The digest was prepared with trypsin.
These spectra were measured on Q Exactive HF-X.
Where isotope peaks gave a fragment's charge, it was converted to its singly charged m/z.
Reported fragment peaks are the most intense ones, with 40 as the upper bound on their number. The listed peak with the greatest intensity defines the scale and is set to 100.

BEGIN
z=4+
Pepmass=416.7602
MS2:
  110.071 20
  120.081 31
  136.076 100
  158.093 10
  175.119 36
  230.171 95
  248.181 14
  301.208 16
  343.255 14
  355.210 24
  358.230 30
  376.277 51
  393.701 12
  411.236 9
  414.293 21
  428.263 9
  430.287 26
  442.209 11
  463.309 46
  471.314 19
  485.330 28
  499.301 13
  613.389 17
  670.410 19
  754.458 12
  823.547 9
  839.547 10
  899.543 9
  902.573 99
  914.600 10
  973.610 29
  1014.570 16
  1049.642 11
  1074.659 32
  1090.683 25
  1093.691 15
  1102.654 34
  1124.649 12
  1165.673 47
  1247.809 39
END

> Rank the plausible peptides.
[+229.1629]-SK[+229.1629]LDAEVSK[+229.1629]
Confidence in the match: 99%

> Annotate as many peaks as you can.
{"intact tag": 230.171, "y1": 376.277, "y2": 463.309, "b4": 902.573, "b5": 973.610, "a6": 1074.659, "b6": 1102.654}

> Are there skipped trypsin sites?
1; cleavage was missed after K2.